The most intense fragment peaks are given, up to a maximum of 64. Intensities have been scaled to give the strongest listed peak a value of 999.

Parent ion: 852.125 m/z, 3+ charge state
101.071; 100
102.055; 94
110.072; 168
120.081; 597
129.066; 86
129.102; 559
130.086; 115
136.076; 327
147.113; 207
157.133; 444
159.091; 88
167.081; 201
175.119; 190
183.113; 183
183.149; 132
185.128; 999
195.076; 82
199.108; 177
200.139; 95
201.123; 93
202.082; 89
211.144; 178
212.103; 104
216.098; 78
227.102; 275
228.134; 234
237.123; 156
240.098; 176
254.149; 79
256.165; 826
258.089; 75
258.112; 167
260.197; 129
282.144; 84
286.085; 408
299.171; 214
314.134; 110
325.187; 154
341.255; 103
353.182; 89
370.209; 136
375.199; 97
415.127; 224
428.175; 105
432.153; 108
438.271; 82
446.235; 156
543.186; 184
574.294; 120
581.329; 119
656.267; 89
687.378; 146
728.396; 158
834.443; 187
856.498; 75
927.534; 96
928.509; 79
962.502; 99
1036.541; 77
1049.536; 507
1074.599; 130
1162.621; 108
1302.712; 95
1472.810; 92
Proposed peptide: LAALNPESNTAGLDIFAKFSAYIK [98%]
Explained intensity: 49% | Bonds covered: 12 of 23
Interpreted peaks:
101.071; 100 ?
102.055; 94 imm E
110.072; 168 ?
120.081; 597 imm F
129.066; 86 ?
129.102; 559 y1-H2O
130.086; 115 y1-NH3
136.076; 327 imm Y
147.113; 207 y1
157.133; 444 a2
159.091; 88 ?
167.081; 201 ?
175.119; 190 ?
183.113; 183 ?
183.149; 132 ?
185.128; 999 b2
195.076; 82 ?
199.108; 177 ?
200.139; 95 ?
201.123; 93 ?
202.082; 89 ?
211.144; 178 ?
212.103; 104 ?
216.098; 78 ?
227.102; 275 ?
228.134; 234 ?
237.123; 156 ?
240.098; 176 ?
254.149; 79 ?
256.165; 826 b3
258.089; 75 ?
258.112; 167 ?
260.197; 129 y2
282.144; 84 ?
286.085; 408 ?
299.171; 214 internal ALN
314.134; 110 internal PES
325.187; 154 internal LNP
341.255; 103 ?
353.182; 89 ?
370.209; 136 internal AALN
375.199; 97 ?
415.127; 224 ?
428.175; 105 internal NPES
432.153; 108 ?
438.271; 82 ?
446.235; 156 ?
543.186; 184 ?
574.294; 120 ?
581.329; 119 y5
656.267; 89 ?
687.378; 146 ?
728.396; 158 y6
834.443; 187 ?
856.498; 75 y7
927.534; 96 y8
928.509; 79 ?
962.502; 99 ?
1036.541; 77 y19(2+)
1049.536; 507 ?
1074.599; 130 y9
1162.621; 108 ?
1302.712; 95 y11
1472.810; 92 y13

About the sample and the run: Biological source: Homo sapiens. Experimental condition: material: peripheral blood mononuclear cells; treatment: inflammatory stimulation; extract: cytoplasmic protein fraction; method: Q Exactive, shotgun LC-MS/MS. Protein digestion was performed with trypsin. Acquired with HCD fragmentation.